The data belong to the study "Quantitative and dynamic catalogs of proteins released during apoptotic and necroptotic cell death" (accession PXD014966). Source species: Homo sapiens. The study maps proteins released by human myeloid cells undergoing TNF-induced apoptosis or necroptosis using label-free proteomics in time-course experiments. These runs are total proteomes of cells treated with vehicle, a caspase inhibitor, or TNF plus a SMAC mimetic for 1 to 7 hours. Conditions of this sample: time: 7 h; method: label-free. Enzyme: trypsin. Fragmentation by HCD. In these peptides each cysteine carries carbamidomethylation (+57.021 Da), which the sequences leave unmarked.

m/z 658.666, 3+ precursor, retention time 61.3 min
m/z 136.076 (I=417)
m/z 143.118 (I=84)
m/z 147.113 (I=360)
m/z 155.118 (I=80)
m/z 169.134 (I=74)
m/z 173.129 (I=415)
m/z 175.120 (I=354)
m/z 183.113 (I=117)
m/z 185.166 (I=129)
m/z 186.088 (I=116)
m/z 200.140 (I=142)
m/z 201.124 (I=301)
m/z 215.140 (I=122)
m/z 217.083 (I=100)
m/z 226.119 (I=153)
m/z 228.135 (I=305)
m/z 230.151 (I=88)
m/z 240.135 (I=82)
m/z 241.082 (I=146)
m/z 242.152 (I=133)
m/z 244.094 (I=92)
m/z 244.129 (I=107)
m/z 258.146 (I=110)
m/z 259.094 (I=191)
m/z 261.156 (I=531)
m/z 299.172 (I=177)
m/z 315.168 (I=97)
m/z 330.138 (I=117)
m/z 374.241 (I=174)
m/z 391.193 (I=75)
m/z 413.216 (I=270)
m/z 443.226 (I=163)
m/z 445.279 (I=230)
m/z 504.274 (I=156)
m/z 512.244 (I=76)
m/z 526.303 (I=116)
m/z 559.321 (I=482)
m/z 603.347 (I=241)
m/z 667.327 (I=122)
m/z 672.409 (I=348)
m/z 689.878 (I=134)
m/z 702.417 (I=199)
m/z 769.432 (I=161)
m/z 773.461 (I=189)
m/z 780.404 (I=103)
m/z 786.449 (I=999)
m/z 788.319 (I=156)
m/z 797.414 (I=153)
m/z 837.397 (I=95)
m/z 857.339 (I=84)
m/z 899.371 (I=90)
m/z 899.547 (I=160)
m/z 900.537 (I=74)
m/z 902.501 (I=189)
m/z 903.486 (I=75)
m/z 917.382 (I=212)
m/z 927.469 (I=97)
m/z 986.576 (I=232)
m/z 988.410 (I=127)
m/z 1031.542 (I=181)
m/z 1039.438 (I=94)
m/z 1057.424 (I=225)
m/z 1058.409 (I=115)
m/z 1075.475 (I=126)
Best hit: LSGGQSEEEASINLNAINK
P(correct): 99%
Other candidates: none
PTMs: none; Bond coverage: 12 of 18; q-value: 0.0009; Order not fixed by the main ion series: L1-S2, S6-E9, A10-I12
Labelled peaks: 147.113 is y1; 173.129 is a2; 183.113 is b2-H2O; 186.088 is int GQ; 200.140 is int IN-CO; 201.124 is b2; 217.083 is int SE; 228.135 is int IN; 230.151 is a3; 240.135 is b3-H2O; 241.082 is int EE-H2O; 244.129 is y2-NH3; 258.146 is b3; 259.094 is int EE; 261.156 is y2; 299.172 is int LNA; 315.168 is b4; 374.241 is y3; 413.216 is int NLNA; 443.226 is b5; 445.279 is y4; 512.244 is b6-H2O; 559.321 is y5; 672.409 is y6; 786.449 is y7; 899.371 is b9-H2O; 917.382 is b9